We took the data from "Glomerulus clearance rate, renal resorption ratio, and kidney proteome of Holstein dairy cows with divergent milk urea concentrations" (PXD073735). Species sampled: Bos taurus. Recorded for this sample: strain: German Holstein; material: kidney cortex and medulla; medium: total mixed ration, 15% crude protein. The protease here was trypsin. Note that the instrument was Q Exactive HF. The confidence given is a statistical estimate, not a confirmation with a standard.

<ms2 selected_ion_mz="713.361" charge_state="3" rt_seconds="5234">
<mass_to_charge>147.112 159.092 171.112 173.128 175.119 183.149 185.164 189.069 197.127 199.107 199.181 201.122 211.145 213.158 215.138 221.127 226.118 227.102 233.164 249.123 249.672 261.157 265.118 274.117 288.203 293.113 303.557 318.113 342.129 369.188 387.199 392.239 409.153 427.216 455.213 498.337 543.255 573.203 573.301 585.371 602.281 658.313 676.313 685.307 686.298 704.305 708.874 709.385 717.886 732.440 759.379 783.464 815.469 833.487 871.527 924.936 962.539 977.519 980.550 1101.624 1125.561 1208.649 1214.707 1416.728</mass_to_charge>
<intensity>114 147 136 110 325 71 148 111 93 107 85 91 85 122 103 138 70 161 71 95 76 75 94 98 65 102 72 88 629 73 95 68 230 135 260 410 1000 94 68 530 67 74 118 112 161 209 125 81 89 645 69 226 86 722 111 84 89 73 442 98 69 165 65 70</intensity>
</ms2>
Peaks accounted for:
y1 +R: 175.119
y2 +L: 288.203
y4 +PL: 498.337
y4^2+: 249.672
y5 +S: 585.371
y6 +F: 732.440
y7 +T: 833.487
y8 +F: 980.550
y10 +DL: 1208.649
y12^2+ +PE: 717.886
b2 +MG: 189.069
b3 +E: 318.113
b6 +SWI: 704.305
y7-H2O: 815.469
y8-H2O: 962.539
y12-H2O: 1416.728
y12-H2O^2+: 708.874
b5-H2O: 573.203
b6-H2O: 686.298
a6: 676.313
internal IP-CO: 183.149
internal PE-CO: 199.107
internal IP: 211.145
internal FT-CO: 221.127
internal PE: 227.102
internal FT: 249.123
internal SW: 274.117
internal PED: 342.129
internal SWI: 387.199
internal IPED: 455.213
internal PEDLF: 602.281
immonium W: 159.092
Candidate: MGESWIPEDLFTFSPLLR
Confidence in the match: very high
Molecular formula: C100H148N22O28S | Calculated mass: 2137.0554 Da | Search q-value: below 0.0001 | From protein: Heme A synthase COX15 (COX15, Q08DG6) | Taxon: Bos taurus | Order taken from the database: M1-G2, S4-I6, P7-E8, D9-L10, P15-L16